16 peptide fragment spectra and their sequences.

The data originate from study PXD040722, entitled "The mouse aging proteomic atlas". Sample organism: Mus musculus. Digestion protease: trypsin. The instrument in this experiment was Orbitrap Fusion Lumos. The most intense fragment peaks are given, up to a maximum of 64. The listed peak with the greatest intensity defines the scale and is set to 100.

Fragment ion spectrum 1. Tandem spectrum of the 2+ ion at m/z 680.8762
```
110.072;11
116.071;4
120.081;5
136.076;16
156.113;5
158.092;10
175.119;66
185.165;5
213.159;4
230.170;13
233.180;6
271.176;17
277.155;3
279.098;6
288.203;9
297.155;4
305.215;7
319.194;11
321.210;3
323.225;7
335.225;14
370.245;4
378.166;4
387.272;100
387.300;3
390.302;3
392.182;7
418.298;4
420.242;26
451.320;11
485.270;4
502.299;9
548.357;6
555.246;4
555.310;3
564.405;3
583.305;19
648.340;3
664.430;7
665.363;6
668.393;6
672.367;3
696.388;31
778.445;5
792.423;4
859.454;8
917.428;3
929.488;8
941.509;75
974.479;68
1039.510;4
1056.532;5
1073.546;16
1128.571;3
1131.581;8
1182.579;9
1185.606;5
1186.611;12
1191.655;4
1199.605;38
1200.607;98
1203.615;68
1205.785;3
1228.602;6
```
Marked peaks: {"y1 +R": 175.119, "y2 +L": 288.203, "y3 +V": 387.272, "y4 +D": 502.299, "y5 +Y": 665.363, "y6 +L": 778.445, "y7 +Y": 941.509, "b1 +[TMTpro]-D": 420.242, "b2 +Y": 583.305, "b3 +L": 696.388, "b4 +Y": 859.454, "b5 +D": 974.479, "b6 +V": 1073.546, "y1-NH3": 158.092, "y2-NH3": 271.176, "y3-NH3": 370.245, "y4-NH3": 485.270, "y5-NH3": 648.340, "a2": 555.310, "a3": 668.393, "precursor-NH3++": 672.367, "int(VL-CO)": 185.165, "int(VL)": 213.159, "int(YL)": 277.155, "int(YD)": 279.098, "int(YDV)": 378.166, "int(LYD)": 392.182, "int(YLYD)": 555.246, "immonium Y": 136.076, "whole tag": 305.215}
Best match: [TMTpro]-DYLYDVLR
Chance of being right: 0.99
Mods: a TMTpro tag on the N-terminus | Order not shown by the fragments: none

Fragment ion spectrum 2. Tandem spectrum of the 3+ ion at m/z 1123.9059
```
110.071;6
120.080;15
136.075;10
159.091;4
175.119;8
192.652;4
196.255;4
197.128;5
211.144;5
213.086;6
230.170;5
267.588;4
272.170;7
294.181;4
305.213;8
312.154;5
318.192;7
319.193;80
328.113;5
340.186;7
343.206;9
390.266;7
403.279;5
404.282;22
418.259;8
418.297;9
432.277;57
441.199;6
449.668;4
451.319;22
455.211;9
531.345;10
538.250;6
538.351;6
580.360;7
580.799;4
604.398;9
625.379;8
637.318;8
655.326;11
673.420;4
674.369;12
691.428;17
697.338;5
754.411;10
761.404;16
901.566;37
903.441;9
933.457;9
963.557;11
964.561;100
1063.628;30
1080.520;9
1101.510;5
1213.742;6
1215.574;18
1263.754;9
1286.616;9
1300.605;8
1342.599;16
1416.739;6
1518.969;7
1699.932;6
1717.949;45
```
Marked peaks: {"y1 +R": 175.119, "y3 +PA": 343.206, "y6 +PPH": 674.369, "y7 +S": 761.404, "y9 +GD": 933.457, "y10 +F": 1080.520, "y12 +C[+45.9877]L": 1342.599, "b1 +[+304.2071]-L": 418.297, "b3 +SV": 604.398, "b4 +S": 691.428, "b6 +PL": 901.566, "b4-H2O": 673.420, "immonium H": 110.071, "immonium F": 120.080, "whole tag": 305.213}
Best match: [+304.2071]-LSVSPLPTLTEDDELLC[+45.9877]LFGDSPPHPAR
Chance of being right: 0.90

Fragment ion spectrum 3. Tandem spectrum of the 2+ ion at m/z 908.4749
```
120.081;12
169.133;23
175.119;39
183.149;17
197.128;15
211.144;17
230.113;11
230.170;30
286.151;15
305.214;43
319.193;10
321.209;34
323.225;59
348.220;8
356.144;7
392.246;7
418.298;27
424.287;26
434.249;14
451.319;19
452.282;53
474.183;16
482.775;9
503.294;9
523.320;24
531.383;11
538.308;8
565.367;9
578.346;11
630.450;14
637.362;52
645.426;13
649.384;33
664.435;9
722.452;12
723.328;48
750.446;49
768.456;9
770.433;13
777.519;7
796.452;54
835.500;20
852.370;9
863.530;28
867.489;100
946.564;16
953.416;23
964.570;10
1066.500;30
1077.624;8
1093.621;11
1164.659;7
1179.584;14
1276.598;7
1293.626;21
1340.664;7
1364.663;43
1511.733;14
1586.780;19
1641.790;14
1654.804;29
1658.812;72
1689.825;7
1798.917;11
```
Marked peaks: {"y1 +R": 175.119, "y4 +SLQ": 503.294, "y6 +AC[+45.9877]": 723.328, "y7 +E": 852.370, "y8 +T": 953.416, "y9 +L": 1066.500, "y10 +I": 1179.584, "y11 +N": 1293.626, "y12 +A": 1364.663, "b1 +[+304.2071]-F": 452.282, "b2 +A": 523.320, "b3 +N": 637.362, "b4 +I": 750.446, "b5 +L": 863.530, "b6 +T": 964.570, "b7 +E": 1093.621, "b8 +A": 1164.659, "y2-NH3": 286.151, "y11-NH3": 1276.598, "b6-H2O": 946.564, "a1": 424.287, "a4": 722.452, "immonium F": 120.081, "whole tag": 305.214}
Best match: [+304.2071]-FANILTEAC[+45.9877]SLQR
Chance of being right: 0.90

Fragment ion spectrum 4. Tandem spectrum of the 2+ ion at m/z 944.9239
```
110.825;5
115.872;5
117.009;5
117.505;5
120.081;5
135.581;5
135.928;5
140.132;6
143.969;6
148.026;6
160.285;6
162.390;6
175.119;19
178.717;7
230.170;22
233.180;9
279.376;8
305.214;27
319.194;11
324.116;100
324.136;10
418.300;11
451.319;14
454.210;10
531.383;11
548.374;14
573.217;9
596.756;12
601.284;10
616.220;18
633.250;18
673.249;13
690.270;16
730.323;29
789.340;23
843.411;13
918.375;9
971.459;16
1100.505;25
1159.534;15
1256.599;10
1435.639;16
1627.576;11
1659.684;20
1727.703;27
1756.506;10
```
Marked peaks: {"y1 +R": 175.119, "y2 +C[+45.9877]": 324.116, "y5 +PPD": 633.250, "y6 +G": 690.270, "y7 +V": 789.340, "y8 +E": 918.375, "y10 +LQ": 1159.534, "y12 +FE": 1435.639, "b1 +[+304.2071]-C[+45.9877]": 454.210, "b2 +F": 601.284, "b3 +E": 730.323, "b4 +L": 843.411, "b5 +Q": 971.459, "b6 +E": 1100.505, "b8 +VG": 1256.599, "y5-NH3": 616.220, "y6-NH3": 673.249, "immonium F": 120.081, "whole tag": 305.214}
Best match: [+304.2071]-C[+45.9877]FELQEVGPPDC[+45.9877]R
Chance of being right: 0.90

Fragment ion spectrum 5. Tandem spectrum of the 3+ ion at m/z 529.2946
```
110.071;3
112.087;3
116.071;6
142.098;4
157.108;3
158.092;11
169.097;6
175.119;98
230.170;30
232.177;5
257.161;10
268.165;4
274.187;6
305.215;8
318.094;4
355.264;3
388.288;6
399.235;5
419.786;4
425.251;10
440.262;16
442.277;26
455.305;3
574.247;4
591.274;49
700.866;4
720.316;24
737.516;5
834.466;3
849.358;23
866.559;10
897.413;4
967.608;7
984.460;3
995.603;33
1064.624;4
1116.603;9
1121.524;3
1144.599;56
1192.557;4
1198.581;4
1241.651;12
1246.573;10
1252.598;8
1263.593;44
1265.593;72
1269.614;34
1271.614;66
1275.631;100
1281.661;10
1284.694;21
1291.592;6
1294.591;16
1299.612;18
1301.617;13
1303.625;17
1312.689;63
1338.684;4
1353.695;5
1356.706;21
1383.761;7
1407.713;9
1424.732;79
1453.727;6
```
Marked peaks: {"y1 +R": 175.119, "y2 +V": 274.187, "y4 +PA": 442.277, "y5 +C[+45.9877]": 591.274, "y6 +E": 720.316, "y7 +E": 849.358, "b1 +[+304.2071]-K[+304.2071]": 737.516, "b2 +E": 866.559, "b3 +E": 995.603, "b4 +C[+45.9877]": 1144.599, "b5 +P": 1241.651, "b6 +A": 1312.689, "y1-H2O": 157.108, "y1-NH3": 158.092, "y2-NH3": 257.161, "y4-NH3": 425.251, "y5-NH3": 574.247, "a3": 967.608, "a4": 1116.603, "a6": 1284.694, "int(PAV)": 268.165, "int(C[+45.9877]PA)": 318.094, "immonium R-NH3": 112.087, "whole tag": 305.215}
Best match: [+304.2071]-K[+304.2071]EEC[+45.9877]PAVR
Chance of being right: 0.90

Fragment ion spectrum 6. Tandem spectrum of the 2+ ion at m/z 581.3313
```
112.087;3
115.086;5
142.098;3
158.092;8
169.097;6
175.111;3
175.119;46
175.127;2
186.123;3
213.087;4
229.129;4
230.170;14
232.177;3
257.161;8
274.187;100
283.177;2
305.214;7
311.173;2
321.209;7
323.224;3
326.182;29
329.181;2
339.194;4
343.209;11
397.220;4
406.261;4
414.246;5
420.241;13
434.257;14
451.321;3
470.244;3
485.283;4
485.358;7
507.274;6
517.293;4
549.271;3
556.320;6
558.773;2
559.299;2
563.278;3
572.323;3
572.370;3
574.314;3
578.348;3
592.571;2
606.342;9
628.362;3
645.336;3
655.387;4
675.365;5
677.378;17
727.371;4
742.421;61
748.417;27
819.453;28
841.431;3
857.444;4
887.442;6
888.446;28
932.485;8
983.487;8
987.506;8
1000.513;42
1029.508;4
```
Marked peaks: {"y1 +R": 175.119, "y3 +PA": 343.209, "y4 +A": 414.246, "y5 +A": 485.283, "y6 +A": 556.320, "y7 +V": 655.387, "y8 +S": 742.421, "b1 +[TMTpro]-D": 420.241, "b2 +S": 507.274, "b3 +V": 606.342, "b4 +A": 677.378, "b5 +A": 748.417, "b6 +A": 819.453, "y1-NH3": 158.092, "y2-NH3": 229.129, "y3-NH3": 326.182, "y4-NH3": 397.220, "a3": 578.348, "precursor-H2O++": 572.323, "int(AP)": 169.097, "int(AAAP)": 311.173, "int(SVAA)": 329.181, "immonium R-NH3": 112.087, "whole tag": 305.214}
Best match: [TMTpro]-DSVAAAPAR
Chance of being right: 0.99
Mods: a TMTpro tag on the N-terminus | Order not shown by the fragments: P7-A8

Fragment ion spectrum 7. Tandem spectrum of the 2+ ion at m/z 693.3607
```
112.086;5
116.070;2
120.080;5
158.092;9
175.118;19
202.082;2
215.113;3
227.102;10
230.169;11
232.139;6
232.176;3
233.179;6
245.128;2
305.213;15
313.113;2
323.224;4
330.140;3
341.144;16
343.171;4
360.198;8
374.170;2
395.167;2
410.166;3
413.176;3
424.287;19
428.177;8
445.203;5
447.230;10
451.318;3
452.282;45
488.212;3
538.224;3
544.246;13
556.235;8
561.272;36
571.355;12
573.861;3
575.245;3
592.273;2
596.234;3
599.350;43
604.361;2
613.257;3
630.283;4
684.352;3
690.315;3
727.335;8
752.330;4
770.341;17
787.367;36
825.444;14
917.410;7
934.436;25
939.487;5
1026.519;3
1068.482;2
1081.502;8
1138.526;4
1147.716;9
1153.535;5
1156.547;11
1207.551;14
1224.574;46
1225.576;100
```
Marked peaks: {"y1 +R": 175.118, "y2 +G": 232.139, "y3 +Q": 360.198, "y4 +S": 447.230, "y5 +N": 561.272, "y6 +E": 690.315, "y7 +P": 787.367, "y8 +F": 934.436, "b1 +[TMTpro]-F": 452.282, "b2 +F": 599.350, "b4 +PE": 825.444, "b5 +N": 939.487, "b6 +S": 1026.519, "y1-NH3": 158.092, "y2-NH3": 215.113, "y3-NH3": 343.171, "y5-NH3": 544.246, "y7-NH3": 770.341, "y8-NH3": 917.410, "a1": 424.287, "a2": 571.355, "precursor-H2O++": 684.352, "int(NS)": 202.082, "int(PE)": 227.102, "int(FP)": 245.128, "int(NSQ)": 330.140, "int(PEN)": 341.144, "int(FPE)": 374.170, "int(PENS)": 428.177, "int(FPEN)": 488.212, "int(PENSQ)": 556.235, "int(PENSQG)": 613.257, "immonium R-NH3": 112.086, "immonium F": 120.080, "whole tag": 305.213}
Best match: [TMTpro]-FFPENSQGR
Chance of being right: 0.99
Mods: a TMTpro tag on the N-terminus | Order not shown by the fragments: none

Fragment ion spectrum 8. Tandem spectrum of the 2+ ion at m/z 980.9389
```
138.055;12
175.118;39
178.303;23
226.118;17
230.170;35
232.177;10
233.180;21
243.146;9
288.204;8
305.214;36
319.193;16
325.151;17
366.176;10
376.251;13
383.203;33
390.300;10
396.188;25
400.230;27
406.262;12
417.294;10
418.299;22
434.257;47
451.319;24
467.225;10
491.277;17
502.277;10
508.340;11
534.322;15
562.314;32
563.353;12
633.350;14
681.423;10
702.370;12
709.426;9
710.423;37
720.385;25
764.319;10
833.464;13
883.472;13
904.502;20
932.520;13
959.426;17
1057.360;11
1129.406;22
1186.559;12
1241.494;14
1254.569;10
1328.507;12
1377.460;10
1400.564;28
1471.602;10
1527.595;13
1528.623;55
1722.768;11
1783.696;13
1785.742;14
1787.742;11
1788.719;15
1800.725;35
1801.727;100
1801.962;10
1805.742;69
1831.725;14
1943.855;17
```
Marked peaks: {"y1 +R": 175.118, "y3 +PQ": 400.230, "y7": 764.319, "y10 +GSC[+45.9877]": 1057.360, "y12 +LA": 1241.494, "y13 +S": 1328.507, "y16 +GAA": 1527.595, "b1 +[+304.2071]-E": 434.257, "b2 +G": 491.277, "b3 +A": 562.314, "b4 +A": 633.350, "b5 +S": 720.385, "b6 +L": 833.464, "b7 +A": 904.502, "b11": 1254.569, "y3-NH3": 383.203, "b5-H2O": 702.370, "a1": 406.262, "a3": 534.322, "whole tag": 305.214}
Best match: [+304.2071]-EGAASLAGSC[+45.9877]GC[+45.9877]GTPQR
Chance of being right: 0.90

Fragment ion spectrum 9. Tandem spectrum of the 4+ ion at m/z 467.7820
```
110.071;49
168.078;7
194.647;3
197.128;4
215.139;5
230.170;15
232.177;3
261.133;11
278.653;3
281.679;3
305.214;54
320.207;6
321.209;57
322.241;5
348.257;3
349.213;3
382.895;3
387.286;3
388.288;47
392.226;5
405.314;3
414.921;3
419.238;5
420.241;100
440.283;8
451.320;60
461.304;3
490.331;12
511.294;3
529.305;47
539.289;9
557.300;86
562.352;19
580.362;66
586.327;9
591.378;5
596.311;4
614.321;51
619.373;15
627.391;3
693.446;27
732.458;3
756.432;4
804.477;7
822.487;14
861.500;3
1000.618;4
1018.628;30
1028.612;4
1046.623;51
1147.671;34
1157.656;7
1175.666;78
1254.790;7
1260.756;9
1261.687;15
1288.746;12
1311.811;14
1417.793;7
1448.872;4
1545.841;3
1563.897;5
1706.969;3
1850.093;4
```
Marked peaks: {"y1 +K[TMTpro]": 451.320, "y2 +E": 580.362, "y3 +L": 693.446, "y4 +E": 822.487, "y5 +K[TMTpro]": 1254.790, "y6 +G": 1311.811, "y7 +H": 1448.872, "b1 +[TMTpro]-D": 420.241, "b2 +H": 557.300, "b3 +G": 614.321, "b4 +K[TMTpro]": 1046.623, "b5 +E": 1175.666, "b6 +L": 1288.746, "b7 +E": 1417.793, "y2-H2O": 562.352, "y2-H2O++": 281.679, "y4-H2O": 804.477, "b2-H2O": 539.289, "b3-H2O": 596.311, "b4-H2O": 1028.612, "b5-H2O": 1157.656, "a2": 529.305, "a3": 586.327, "a4": 1018.628, "a5": 1147.671, "a6": 1260.756, "int(GK[TMTpro])": 490.331, "int(GK[TMTpro]E)": 619.373, "int(HGK[TMTpro])": 627.391, "int(GK[TMTpro]EL)": 732.458, "int(HGK[TMTpro]E)": 756.432, "immonium H": 110.071, "whole tag": 305.214}
Best match: [TMTpro]-DHGK[TMTpro]ELEK[TMTpro]
Chance of being right: 0.99
Mods: a TMTpro tag on the N-terminus, a TMTpro tag on K4 and a TMTpro tag on K8 | Order not shown by the fragments: none

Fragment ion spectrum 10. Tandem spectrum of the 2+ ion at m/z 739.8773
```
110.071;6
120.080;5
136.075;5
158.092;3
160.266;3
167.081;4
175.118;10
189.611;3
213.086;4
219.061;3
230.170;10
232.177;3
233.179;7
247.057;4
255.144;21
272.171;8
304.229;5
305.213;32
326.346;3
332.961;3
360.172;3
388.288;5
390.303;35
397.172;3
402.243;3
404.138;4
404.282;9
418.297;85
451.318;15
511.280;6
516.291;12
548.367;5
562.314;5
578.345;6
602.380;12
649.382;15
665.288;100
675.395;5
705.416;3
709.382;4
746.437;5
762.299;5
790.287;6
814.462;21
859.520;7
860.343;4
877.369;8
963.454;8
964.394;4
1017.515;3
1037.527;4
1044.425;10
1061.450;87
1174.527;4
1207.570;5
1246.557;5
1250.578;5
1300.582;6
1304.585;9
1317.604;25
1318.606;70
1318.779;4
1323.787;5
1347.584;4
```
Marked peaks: {"y1 +R": 175.118, "y2 +P": 272.171, "y4 +PF": 516.291, "y5 +C[+45.9877]": 665.288, "y7 +PD": 877.369, "y8 +S": 964.394, "y9 +P": 1061.450, "b1 +[+304.2071]-L": 418.297, "b3 +PS": 602.380, "b5 +PD": 814.462, "b6 +C[+45.9877]": 963.454, "b8 +PF": 1207.570, "y1-NH3": 158.092, "y2-NH3": 255.144, "y6-H2O": 762.299, "y7-NH3": 860.343, "y9-NH3": 1044.425, "a1": 390.303, "int(PD)": 213.086, "int(C[+45.9877]P-CO)": 219.061, "int(C[+45.9877]P)": 247.057, "int(PSPD)": 397.172, "immonium F": 120.080, "whole tag": 305.213}
Best match: [+304.2071]-LPSPDC[+45.9877]PFPR
Chance of being right: 0.90

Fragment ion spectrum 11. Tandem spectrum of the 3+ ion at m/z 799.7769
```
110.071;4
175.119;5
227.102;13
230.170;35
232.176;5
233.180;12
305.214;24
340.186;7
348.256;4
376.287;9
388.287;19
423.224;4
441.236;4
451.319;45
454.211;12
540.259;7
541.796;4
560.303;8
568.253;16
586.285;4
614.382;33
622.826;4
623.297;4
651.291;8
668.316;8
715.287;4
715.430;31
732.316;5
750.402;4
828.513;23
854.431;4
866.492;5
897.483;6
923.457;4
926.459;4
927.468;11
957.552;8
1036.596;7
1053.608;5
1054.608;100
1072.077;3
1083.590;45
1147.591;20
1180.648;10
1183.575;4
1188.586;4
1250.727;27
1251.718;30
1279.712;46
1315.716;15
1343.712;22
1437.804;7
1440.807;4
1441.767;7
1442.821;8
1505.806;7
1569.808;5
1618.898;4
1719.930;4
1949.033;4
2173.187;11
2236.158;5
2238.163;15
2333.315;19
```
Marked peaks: {"y1 +K[+304.2071]": 451.319, "y2 +Y": 614.382, "y3 +T": 715.430, "y4 +L": 828.513, "y5 +E": 957.552, "y6 +P": 1054.608, "y8 +PV": 1250.727, "b1 +[+304.2071]-C[+45.9877]": 454.211, "b2 +N": 568.253, "b3 +M[+15.9949]": 715.287, "b4 +K[+304.2071]": 1147.591, "b5++ +P": 622.826, "b6 +V": 1343.712, "b8 +PE": 1569.808, "y6-H2O": 1036.596, "b3-CH4SO": 651.291, "b4-CH4SO": 1083.590, "b5-CH4SO": 1180.648, "b6-CH4SO": 1279.712, "b8-CH4SO": 1505.806, "b9-CH4SO": 1618.898, "b10-CH4SO": 1719.930, "a2": 540.259, "a6": 1315.716, "int(PE)": 227.102, "int(PEL)": 340.186, "int(PVPE)": 423.224, "int(PELT)": 441.236, "whole tag": 305.214}
Best match: [+304.2071]-C[+45.9877]NM[+15.9949]K[+304.2071]PVPELTYK[+304.2071]
Chance of being right: 0.90

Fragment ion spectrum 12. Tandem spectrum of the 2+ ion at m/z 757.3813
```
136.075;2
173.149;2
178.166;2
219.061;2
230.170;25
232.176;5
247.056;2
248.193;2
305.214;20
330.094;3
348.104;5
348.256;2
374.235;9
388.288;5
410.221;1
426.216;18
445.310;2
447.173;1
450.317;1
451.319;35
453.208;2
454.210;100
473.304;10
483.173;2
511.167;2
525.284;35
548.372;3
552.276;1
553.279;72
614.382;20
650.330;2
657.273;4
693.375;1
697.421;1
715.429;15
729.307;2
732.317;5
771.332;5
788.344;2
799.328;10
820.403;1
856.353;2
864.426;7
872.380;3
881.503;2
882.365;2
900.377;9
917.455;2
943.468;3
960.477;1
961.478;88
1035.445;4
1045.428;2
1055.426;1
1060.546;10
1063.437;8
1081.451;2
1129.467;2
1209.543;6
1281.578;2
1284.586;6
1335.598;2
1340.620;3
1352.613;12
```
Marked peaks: {"y1 +K[+304.2071]": 451.319, "y2 +Y": 614.382, "y3 +T": 715.429, "y4 +C[+45.9877]": 864.426, "y5 +P": 961.478, "y6 +V": 1060.546, "b1 +[+304.2071]-C[+45.9877]": 454.210, "b2 +V": 553.279, "b3 +P": 650.330, "b4 +C[+45.9877]": 799.328, "b5 +T": 900.377, "b6 +Y": 1063.437, "y3-H2O": 697.421, "y5-H2O": 943.468, "b5-H2O": 882.365, "b6-H2O": 1045.428, "a1": 426.216, "a2": 525.284, "a4": 771.332, "a5": 872.380, "a6": 1035.445, "int(PC[+45.9877]-CO)": 219.061, "int(PC[+45.9877])": 247.056, "int(PC[+45.9877]T-H2O)": 330.094, "int(PC[+45.9877]T)": 348.104, "int(VPC[+45.9877]T)": 447.173, "int(PC[+45.9877]TY)": 511.167, "immonium Y": 136.075, "whole tag": 305.214}
Best match: [+304.2071]-C[+45.9877]VPC[+45.9877]TYK[+304.2071]
Chance of being right: 0.90

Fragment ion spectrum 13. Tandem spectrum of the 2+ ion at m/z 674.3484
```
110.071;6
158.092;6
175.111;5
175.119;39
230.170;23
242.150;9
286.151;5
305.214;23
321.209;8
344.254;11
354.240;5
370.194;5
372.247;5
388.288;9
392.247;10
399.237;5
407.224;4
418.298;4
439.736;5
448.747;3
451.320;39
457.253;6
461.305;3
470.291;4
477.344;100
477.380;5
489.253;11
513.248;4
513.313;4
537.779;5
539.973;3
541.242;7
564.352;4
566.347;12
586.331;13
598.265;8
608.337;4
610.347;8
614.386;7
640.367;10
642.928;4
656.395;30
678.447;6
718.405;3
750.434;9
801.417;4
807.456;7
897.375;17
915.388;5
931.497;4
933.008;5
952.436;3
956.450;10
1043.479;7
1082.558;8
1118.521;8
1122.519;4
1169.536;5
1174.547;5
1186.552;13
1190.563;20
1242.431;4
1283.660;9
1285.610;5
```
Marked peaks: {"y1 +K[+304.2071]": 451.320, "y2 +D": 566.347, "y4 +PS": 750.434, "y5 +G": 807.456, "y6 +C[+45.9877]": 956.450, "b1 +[+304.2071]-S": 392.247, "b2 +C[+45.9877]": 541.242, "b3 +G": 598.265, "b6 +PSD": 897.375, "a2": 513.248, "whole tag": 305.214}
Best match: [+304.2071]-SC[+45.9877]GPSDK[+304.2071]
Chance of being right: 0.90

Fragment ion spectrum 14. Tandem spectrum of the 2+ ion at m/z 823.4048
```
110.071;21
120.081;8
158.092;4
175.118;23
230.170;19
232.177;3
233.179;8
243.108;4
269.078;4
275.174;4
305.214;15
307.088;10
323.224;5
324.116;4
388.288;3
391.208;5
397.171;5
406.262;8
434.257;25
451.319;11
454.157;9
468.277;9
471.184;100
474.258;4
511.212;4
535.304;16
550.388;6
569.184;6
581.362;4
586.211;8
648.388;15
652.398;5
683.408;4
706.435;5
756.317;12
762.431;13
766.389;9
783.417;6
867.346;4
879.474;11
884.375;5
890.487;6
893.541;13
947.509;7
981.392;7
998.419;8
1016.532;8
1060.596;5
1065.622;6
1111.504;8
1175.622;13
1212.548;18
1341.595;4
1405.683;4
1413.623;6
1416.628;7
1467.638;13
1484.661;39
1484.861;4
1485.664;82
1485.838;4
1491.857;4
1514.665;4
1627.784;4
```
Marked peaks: {"y1 +R": 175.118, "y2 +C[+45.9877]": 324.116, "y3 +F": 471.184, "y4 +D": 586.211, "y6 +GL": 756.317, "y7 +Q": 884.375, "y8 +N": 998.419, "y9 +L": 1111.504, "y10 +T": 1212.548, "b1 +[+304.2071]-E": 434.257, "b2 +T": 535.304, "b3 +L": 648.388, "b4 +N": 762.431, "b5 +Q": 890.487, "b6 +G": 947.509, "b7 +L": 1060.596, "b8 +D": 1175.622, "y1-NH3": 158.092, "y2-NH3": 307.088, "y3-NH3": 454.157, "y4-NH3": 569.184, "y7-NH3": 867.346, "y8-NH3": 981.392, "a1": 406.262, "int(NQ)": 243.108, "immonium F": 120.081, "whole tag": 305.214}
Best match: [+304.2071]-ETLNQGLDFC[+45.9877]R
Chance of being right: 0.90

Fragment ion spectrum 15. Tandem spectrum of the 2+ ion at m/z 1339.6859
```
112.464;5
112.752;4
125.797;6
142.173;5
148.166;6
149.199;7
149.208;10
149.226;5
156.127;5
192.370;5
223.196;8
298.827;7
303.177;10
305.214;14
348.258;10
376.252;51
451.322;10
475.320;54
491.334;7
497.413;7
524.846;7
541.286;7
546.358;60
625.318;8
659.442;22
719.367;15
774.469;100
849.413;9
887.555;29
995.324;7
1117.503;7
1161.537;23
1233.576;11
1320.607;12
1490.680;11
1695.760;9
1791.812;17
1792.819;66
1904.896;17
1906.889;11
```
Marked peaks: {"y3 +AGR": 303.177, "y7": 719.367, "y11": 1161.537, "y15": 1490.680, "y18 +PGF": 1791.812, "y19 +L": 1904.896, "b1 +[TMTpro]-A": 376.252, "b2 +V": 475.320, "b3 +A": 546.358, "b4 +I": 659.442, "b5 +D": 774.469, "b6 +L": 887.555, "a1": 348.258, "whole tag": 305.214}
Best match: [TMTpro]-AVAIDLPGFGNSAPSEEVSTEAGR
Chance of being right: 0.90
Mods: a TMTpro tag on the N-terminus | Order not shown by the fragments: P7-F9, G10-A13, P14-E17, V18-E21, A22-R24

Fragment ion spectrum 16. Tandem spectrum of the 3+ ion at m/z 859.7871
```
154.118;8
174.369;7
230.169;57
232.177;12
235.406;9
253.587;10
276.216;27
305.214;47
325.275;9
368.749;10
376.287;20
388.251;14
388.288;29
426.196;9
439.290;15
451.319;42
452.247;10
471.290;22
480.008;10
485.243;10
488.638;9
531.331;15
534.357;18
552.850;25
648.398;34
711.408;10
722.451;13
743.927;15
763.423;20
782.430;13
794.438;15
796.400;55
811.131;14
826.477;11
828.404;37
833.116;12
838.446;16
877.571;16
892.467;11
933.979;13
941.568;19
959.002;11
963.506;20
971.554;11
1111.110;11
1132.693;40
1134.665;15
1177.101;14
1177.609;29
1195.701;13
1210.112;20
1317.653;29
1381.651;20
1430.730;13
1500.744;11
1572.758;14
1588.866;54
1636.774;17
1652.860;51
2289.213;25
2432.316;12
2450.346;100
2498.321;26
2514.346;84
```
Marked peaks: {"y1 +K[TMTpro]": 451.319, "y9": 1381.651, "y12 +PSA": 1636.774, "b1 +[TMTpro]-M[Oxidation]": 452.247, "b3 +GK[TMTpro]": 941.568, "b3++": 471.290, "b8++": 711.408, "y2-CH4SO": 534.357, "y3-CH4SO": 648.398, "y4-CH4SO": 763.423, "y5-CH4SO": 892.467, "y6-CH4SO": 963.506, "y9-CH4SO": 1317.653, "b3-CH4SO": 877.571, "b6-CH4SO": 1132.693, "precursor-CH4SO+++": 838.446, "whole tag": 305.214}
Best match: [TMTpro]-M[Oxidation]GK[TMTpro]PSAPQEAEDNM[Oxidation]K[TMTpro]
Chance of being right: 0.90
Mods: a TMTpro tag on the N-terminus, oxidation on M1, a TMTpro tag on K3, oxidation on M14 and a TMTpro tag on K15 | Order not shown by the fragments: G2-K3, P4-A6, P7-Q8, E9-M14